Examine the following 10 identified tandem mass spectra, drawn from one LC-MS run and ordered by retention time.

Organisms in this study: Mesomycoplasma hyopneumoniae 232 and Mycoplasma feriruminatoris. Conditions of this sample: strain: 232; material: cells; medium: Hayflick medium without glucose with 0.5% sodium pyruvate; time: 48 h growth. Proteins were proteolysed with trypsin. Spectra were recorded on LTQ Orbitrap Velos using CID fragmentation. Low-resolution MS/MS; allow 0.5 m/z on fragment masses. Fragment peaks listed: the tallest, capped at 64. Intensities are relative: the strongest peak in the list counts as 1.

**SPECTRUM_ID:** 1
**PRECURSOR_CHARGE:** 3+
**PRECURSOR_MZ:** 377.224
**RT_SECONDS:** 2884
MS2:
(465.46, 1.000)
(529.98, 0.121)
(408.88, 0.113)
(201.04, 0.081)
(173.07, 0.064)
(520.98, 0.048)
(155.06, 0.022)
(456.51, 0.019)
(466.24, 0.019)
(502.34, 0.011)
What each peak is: 465.46: y8²⁺; 529.98: y9²⁺; 408.88: y7²⁺; 201.04: b2; 173.07: a2; 520.98: y9-H2O²⁺; 502.34: y4
Peptide candidates:
* AEISNLLNKK (90%)

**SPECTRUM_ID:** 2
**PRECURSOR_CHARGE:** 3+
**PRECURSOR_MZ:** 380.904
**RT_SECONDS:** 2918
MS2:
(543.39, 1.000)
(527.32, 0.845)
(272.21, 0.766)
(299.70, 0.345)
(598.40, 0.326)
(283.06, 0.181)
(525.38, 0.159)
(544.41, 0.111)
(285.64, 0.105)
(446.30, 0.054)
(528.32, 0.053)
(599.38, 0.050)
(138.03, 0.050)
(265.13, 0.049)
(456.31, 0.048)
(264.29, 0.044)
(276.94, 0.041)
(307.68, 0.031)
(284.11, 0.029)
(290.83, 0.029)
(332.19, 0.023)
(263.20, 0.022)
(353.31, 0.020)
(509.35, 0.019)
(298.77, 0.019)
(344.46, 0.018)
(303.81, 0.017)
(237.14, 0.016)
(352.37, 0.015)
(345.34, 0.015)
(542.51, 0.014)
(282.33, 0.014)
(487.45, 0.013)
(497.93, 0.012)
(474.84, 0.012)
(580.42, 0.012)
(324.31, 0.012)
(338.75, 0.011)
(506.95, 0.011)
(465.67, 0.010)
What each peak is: 543.39: y5; 527.32: b5; 272.21: y5²⁺; 299.70: b6²⁺; 598.40: b6; 525.38: y5-H2O; 544.41: y5+i; 446.30: y4; 528.32: b5+i; 599.38: b6+i; 456.31: b4; 264.29: b5²⁺; 307.68: y6²⁺; 290.83: b6-H2O²⁺; 263.20: y5-H2O²⁺
Peptide candidates:
* KLVDAAPSVLK (99%)

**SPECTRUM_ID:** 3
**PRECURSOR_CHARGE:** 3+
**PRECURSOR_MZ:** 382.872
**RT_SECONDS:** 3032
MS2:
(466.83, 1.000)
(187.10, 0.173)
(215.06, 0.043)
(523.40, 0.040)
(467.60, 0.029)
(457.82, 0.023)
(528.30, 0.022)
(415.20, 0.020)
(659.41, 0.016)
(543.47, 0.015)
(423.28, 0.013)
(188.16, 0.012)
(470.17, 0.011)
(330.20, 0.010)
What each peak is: 466.83: y8²⁺; 187.10: a2; 215.06: b2; 523.40: y9²⁺; 457.82: y8-H2O²⁺; 528.30: y4; 659.41: y5
Peptide candidates:
* TISSVMIMHK (99%)

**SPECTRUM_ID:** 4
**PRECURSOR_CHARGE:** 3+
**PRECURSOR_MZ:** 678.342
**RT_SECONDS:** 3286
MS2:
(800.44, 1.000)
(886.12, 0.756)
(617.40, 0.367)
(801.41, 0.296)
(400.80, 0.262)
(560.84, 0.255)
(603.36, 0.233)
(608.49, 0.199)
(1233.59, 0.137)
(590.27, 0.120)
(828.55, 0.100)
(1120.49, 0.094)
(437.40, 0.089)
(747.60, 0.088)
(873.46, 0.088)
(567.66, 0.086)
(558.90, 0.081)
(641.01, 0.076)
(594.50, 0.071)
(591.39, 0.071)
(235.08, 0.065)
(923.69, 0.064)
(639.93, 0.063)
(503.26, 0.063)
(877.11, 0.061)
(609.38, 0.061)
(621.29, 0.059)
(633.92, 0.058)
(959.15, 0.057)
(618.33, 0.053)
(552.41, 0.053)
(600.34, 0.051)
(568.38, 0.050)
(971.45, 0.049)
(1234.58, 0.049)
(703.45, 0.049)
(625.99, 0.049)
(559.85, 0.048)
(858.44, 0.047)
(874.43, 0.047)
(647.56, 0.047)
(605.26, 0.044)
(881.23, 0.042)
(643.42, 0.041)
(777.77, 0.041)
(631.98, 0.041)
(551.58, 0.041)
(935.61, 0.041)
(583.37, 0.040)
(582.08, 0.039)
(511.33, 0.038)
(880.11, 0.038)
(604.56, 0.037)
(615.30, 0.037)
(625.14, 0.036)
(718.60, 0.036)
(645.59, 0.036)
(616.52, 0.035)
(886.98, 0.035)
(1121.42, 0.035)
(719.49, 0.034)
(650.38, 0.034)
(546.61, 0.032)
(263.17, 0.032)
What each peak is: 800.44: y7; 886.12: y15²⁺; 617.40: b10²⁺; 801.41: y7+i; 400.80: y7²⁺; 560.84: b9²⁺; 608.49: b10-H2O²⁺; 1233.59: b10; 590.27: y5; 828.55: y14²⁺; 1120.49: b9; 235.08: a2; 503.26: y4; 1234.58: b10+i; 703.45: y6; 880.11: b15²⁺; 1121.42: b9+i; 263.17: b2
Peptide candidates:
* YVDTNNRQEIPLSPMQK (99%)

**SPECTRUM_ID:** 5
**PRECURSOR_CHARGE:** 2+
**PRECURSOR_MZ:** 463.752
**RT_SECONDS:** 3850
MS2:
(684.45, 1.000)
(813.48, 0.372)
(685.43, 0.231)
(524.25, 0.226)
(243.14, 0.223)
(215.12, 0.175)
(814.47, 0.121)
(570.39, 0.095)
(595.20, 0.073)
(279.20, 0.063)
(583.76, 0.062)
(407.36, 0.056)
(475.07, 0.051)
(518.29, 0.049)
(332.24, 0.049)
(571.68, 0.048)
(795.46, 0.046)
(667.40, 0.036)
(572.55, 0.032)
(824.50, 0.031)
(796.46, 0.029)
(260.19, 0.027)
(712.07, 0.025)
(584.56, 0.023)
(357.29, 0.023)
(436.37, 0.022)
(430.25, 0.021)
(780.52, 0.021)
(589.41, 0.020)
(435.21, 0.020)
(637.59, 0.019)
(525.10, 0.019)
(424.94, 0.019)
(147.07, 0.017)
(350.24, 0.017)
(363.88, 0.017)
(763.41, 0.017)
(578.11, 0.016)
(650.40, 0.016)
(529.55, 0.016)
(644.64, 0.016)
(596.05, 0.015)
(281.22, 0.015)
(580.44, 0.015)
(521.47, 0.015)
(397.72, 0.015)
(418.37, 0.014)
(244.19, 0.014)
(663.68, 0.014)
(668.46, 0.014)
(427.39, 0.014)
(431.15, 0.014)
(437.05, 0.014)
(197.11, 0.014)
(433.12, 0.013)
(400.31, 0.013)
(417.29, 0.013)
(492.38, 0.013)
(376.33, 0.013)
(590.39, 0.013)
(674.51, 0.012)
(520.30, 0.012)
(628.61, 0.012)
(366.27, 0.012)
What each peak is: 684.45: y5; 813.48: y6; 685.43: y5+i; 243.14: b2; 215.12: a2; 814.47: y6+i; 570.39: y4; 407.36: y3; 795.46: y6-H2O; 260.19: y2; 357.29: b3; 780.52: b6
Peptide candidates:
* IENYFLK (99%)

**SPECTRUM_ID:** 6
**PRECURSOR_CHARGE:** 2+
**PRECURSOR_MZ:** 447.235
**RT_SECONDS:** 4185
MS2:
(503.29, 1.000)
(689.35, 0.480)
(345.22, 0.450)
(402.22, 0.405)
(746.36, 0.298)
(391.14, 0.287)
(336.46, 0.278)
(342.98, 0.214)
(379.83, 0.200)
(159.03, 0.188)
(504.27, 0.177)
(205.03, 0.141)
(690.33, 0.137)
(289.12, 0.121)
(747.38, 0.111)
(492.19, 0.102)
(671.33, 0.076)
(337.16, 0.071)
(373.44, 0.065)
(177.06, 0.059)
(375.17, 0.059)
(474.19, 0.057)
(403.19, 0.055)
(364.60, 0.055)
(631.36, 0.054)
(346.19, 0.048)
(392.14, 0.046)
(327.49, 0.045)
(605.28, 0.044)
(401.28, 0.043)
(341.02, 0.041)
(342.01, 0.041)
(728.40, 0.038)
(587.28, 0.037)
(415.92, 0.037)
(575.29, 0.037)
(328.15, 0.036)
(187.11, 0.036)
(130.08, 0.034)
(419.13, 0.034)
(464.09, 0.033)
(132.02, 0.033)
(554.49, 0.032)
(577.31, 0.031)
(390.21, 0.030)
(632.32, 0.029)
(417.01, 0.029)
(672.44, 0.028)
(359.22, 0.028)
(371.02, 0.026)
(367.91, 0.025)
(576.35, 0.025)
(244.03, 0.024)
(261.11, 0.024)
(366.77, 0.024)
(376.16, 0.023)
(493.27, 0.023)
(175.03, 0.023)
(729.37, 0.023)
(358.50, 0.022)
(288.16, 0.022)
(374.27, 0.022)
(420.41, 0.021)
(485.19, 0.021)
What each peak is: 503.29: y4; 689.35: y5; 345.22: y5²⁺; 402.22: y3; 746.36: y6; 391.14: b3; 159.03: immonium W; 504.27: y4+i; 205.03: b2; 690.33: y5+i; 289.12: y2; 747.38: y6+i; 492.19: b4; 671.33: y5-H2O; 177.06: a2; 474.19: b4-H2O; 403.19: y3+i; 392.14: b3+i; 605.28: b5; 728.40: y6-H2O; 587.28: b5-H2O; 187.11: b2-H2O; 577.31: a5; 672.44: y5-H2O+i; 493.27: b4+i; 175.03: y1
Peptide candidates:
* FGWTLNR (99%)

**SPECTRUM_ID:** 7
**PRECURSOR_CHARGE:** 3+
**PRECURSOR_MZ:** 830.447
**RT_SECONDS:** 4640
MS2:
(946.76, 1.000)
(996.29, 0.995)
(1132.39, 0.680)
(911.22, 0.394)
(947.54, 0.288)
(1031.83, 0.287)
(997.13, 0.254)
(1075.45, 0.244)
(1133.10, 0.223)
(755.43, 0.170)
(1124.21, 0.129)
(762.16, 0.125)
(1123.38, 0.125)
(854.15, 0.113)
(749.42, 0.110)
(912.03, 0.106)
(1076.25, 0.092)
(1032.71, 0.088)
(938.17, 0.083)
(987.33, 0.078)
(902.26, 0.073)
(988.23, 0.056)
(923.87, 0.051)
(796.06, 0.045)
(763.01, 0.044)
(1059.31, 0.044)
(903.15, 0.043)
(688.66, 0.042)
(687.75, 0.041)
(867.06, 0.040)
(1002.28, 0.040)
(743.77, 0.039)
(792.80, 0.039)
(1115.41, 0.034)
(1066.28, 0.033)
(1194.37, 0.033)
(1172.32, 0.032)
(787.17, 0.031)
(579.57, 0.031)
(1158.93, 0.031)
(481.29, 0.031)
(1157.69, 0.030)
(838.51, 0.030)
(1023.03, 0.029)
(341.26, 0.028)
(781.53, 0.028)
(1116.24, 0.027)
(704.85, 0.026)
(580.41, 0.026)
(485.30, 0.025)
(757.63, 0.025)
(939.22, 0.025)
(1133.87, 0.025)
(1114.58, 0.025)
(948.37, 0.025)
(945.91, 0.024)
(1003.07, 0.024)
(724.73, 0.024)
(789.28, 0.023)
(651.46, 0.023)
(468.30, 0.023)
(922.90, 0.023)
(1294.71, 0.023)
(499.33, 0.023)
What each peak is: 946.76: y17²⁺; 996.29: y18²⁺; 1132.39: y21²⁺; 911.22: y16²⁺; 1031.83: y19²⁺; 1075.45: y20²⁺; 755.43: a8 or y21³⁺; 762.16: y13²⁺; 1123.38: y21-H2O²⁺ or y21-NH3²⁺; 854.15: y15²⁺; 749.42: y21-H2O³⁺ or y21-NH3³⁺; 1172.32: b22²⁺; 481.29: b5-H2O; 1157.69: y10; 341.26: b3; 704.85: y12²⁺; 651.46: b7-H2O; 1294.71: y11; 499.33: b5
Peptide candidates:
* LINSAVANAINNHGFEHSNLIIK (99%)

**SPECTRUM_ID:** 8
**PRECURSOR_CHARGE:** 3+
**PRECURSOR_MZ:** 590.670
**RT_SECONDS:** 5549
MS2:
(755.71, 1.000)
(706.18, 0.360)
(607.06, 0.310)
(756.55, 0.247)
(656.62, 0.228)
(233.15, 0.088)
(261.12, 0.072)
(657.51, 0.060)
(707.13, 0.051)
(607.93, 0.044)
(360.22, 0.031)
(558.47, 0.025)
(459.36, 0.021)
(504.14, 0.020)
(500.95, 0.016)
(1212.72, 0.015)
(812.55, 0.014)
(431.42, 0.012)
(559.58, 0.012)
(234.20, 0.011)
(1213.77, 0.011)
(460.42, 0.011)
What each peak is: 755.71: y14²⁺; 706.18: y13²⁺; 607.06: y11²⁺; 656.62: y12²⁺; 233.15: a2; 261.12: b2; 360.22: b3; 459.36: b4; 1212.72: y11; 1213.77: y11+i
Peptide candidates:
* FIVVVPDFQHSLAIGK (90%)

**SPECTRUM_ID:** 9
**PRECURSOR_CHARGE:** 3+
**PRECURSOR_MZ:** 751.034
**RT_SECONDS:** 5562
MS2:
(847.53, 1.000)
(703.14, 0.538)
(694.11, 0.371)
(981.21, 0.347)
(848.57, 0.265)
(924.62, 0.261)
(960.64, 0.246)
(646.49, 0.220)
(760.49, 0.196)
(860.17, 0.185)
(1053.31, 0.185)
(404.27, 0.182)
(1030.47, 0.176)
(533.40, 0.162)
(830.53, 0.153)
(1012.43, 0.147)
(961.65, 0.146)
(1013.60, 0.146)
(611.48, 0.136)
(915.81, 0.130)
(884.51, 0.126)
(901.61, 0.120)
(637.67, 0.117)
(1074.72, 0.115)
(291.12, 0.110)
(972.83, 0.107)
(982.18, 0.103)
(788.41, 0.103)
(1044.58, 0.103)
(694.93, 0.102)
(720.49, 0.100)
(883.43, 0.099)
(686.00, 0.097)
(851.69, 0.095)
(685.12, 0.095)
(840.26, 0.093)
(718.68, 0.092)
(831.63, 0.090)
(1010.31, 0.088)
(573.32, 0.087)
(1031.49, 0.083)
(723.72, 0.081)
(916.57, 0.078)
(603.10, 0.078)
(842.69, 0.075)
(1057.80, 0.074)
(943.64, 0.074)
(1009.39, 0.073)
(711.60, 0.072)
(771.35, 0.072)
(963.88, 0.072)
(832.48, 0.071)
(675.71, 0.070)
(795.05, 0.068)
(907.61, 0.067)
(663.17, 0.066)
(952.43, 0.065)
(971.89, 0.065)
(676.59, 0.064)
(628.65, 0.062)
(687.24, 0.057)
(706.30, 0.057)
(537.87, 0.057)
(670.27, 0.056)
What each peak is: 847.53: y8; 703.14: b12²⁺; 694.11: b12-H2O²⁺; 981.21: b17²⁺; 848.57: y8+i; 924.62: b16²⁺; 960.64: y9; 646.49: y6; 760.49: y7; 860.17: b15²⁺; 1053.31: b19²⁺; 404.27: y4; 1030.47: b9; 533.40: y5; 830.53: y8-NH3; 1012.43: b9-H2O; 961.65: y9+i; 611.48: y11²⁺; 901.61: b8; 1074.72: y10; 291.12: y3; 788.41: b7; 883.43: b8-H2O; 840.26: y15²⁺; 831.63: y8-NH3+i; 573.32: b5; 1031.49: b9+i; 943.64: y9-NH3; 771.35: b7-NH3; 537.87: y10²⁺; 670.27: b6-NH3
Peptide candidates:
* DNTNQNTLEFNLSNLEIGSK (99%)

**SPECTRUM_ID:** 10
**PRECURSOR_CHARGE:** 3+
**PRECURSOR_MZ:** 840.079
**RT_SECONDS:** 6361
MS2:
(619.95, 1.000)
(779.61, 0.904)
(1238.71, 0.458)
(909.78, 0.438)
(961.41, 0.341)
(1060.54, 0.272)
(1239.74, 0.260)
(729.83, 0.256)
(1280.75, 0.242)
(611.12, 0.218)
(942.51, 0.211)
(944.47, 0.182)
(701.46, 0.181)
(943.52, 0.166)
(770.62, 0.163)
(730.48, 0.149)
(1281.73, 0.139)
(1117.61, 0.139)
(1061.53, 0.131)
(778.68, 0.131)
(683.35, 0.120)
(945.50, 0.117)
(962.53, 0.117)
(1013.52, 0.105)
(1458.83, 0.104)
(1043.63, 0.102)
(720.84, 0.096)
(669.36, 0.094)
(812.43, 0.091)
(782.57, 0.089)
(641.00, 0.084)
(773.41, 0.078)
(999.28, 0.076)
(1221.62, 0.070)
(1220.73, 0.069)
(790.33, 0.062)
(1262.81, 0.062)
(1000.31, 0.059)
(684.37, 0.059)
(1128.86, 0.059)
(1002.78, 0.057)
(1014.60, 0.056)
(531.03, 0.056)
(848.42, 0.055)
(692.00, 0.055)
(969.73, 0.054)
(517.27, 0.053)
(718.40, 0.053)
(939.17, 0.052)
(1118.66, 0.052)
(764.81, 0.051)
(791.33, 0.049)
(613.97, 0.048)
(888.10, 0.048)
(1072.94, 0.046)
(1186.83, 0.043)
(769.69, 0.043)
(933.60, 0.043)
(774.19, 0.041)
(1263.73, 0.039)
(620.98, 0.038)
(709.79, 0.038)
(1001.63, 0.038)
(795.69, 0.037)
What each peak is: 619.95: y11²⁺; 779.61: y14²⁺; 1238.71: y11; 909.78: y16²⁺; 961.41: b8; 1060.54: b9; 1239.74: y11+i; 729.83: y13²⁺; 1280.75: b11; 942.51: y8; 944.47: b8-NH3; 701.46: y12²⁺ or b6; 770.62: y14-H2O²⁺; 1281.73: b11+i; 1117.61: b10; 1061.53: b9+i; 683.35: b6-H2O; 945.50: b8-NH3+i; 962.53: b8+i; 1013.52: y9; 1458.83: y13; 1043.63: b9-NH3; 669.36: y5; 641.00: b11²⁺; 999.28: b18²⁺; 1014.60: y9+i; 848.42: b7; 1118.66: b10+i
Peptide candidates:
* ENTDQLFIVGYPQATGDFFLDK (90%)